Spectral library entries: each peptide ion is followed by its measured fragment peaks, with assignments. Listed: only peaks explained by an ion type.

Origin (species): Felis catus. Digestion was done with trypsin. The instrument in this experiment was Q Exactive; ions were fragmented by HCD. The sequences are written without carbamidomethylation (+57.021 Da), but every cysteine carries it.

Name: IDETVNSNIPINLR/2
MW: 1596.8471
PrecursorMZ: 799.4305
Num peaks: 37
102.055 3 imm E
175.119 12 y1
183.149 8 internal IP-CO
201.123 10 a2
202.082 4 internal NS
211.144 7 internal IP
213.087 6 internal ET-H2O
228.134 3 internal NI
229.118 24 b2
231.097 4 internal ET
245.076 8 internal DE
288.203 5 y2
315.166 3 internal TVN
328.114 15 internal DET-H2O
330.166 3 a3
346.124 12 internal DET
358.161 12 b3
402.246 9 y3
429.207 4 internal NSNI
441.198 15 b4-H2O
445.193 5 internal DETV
459.208 10 b4
515.333 3 y4
530.283 3 a5
540.267 6 b5-H2O
558.278 3 b5
595.357 6 y5-NH3
612.383 100 y5
725.468 11 y6
839.508 15 y7
926.542 23 y8
986.483 3 b9
1022.579 3 y9-H2O
1023.562 9 y9-NH3
1040.585 62 y9
1139.655 14 y10
1240.704 7 y11
Estimated probability: 99%